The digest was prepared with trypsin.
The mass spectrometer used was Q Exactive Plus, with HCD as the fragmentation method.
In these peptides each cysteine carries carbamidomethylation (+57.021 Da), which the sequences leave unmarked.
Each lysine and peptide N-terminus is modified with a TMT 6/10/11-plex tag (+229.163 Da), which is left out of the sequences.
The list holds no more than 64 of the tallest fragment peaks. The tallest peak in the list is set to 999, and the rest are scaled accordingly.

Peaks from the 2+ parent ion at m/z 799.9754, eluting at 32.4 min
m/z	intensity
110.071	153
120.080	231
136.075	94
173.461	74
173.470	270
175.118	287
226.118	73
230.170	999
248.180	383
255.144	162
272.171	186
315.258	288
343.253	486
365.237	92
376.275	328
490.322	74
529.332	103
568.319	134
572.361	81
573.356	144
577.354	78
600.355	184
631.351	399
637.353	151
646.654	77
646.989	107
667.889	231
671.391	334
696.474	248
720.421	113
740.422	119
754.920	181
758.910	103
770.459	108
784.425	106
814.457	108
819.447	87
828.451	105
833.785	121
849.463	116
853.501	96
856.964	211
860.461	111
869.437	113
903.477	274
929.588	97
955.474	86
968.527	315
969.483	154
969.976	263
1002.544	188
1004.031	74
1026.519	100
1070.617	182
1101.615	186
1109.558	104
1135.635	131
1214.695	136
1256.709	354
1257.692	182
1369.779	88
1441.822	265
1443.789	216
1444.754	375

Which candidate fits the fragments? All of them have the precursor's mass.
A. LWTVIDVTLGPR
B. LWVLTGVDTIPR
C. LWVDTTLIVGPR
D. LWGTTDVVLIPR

D, namely LWGTTDVVLIPR.

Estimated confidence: 99%
Peak identities: {"175.118": "y1", "230.170": "cleaved tag", "255.144": "y2-17", "272.171": "y2", "315.258": "a1", "343.253": "b1", "529.332": "b2", "696.474": "y6", "903.477": "b6", "1002.544": "b7", "1070.617": "y10", "1101.615": "b8", "1214.695": "b9"}